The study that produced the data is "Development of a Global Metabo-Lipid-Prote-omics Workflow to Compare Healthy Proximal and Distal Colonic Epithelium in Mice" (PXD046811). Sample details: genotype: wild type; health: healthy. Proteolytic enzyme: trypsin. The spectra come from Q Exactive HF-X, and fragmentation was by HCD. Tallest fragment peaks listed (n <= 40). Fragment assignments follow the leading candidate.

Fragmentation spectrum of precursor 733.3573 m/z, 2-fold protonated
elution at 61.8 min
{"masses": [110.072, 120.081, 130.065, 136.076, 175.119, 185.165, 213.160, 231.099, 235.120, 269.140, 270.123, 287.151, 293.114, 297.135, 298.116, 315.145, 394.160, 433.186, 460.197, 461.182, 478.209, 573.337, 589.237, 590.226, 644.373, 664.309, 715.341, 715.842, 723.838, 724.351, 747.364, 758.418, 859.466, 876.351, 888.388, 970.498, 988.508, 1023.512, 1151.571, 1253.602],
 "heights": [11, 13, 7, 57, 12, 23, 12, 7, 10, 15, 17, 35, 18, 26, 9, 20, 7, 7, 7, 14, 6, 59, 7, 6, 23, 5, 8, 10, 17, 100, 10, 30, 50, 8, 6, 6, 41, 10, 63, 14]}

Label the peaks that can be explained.
136.076  immonium Y
175.119  y1+
231.099  internal-ET
287.151  a2+
293.114  internal-YE
297.135  b2-H2O+
298.116  b2-NH3+
315.145  b2+
394.160  internal-YET
460.197  b3-H2O+
461.182  b3-NH3+
478.209  b3+
573.337  y5+
589.237  b4-H2O+
590.226  b4-NH3+
644.373  y6+
724.351  p-H2O++
758.418  y7+
859.466  y8+
876.351  b7-NH3+
970.498  y9-H2O+
988.508  y9+
1151.571  y10+

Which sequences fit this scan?
QWYETNAPSTIR, confident

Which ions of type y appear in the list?
y1, y5, y6, y7, y8, y9 and y10.

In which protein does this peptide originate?
Keratin, type I cytoskeletal 20 (Krt20, Q9D312), residues 111 to 122.